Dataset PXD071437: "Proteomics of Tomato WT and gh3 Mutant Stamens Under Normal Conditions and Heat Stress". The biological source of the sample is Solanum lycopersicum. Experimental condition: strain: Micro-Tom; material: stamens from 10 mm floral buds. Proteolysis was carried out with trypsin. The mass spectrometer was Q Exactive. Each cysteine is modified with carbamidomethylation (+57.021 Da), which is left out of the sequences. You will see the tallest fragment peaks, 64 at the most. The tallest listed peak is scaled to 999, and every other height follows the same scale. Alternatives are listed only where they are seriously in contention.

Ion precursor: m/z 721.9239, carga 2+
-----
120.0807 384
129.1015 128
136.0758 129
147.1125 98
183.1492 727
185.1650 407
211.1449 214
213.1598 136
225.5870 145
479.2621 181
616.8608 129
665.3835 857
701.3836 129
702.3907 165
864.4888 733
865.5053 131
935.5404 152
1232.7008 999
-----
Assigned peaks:
immonium F: 120.0807
y1-18: 129.1015
y1: 147.1125
a2: 183.1492
b2: 211.1449
y11^2: 616.8608
y12^2: 665.3835
y7: 864.4888
y8: 935.5404
y11: 1232.7008
Peptide: LPPSLAPFLNFVK [90%]
Share of listed intensity explained: 76%
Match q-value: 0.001
Protein: Uncharacterized protein (A0A3Q7IQY4)
Protein positions: 1854-1866
Neutral mass: 1441.833 Da
Order not shown by the fragments: P3-L5, P7-V12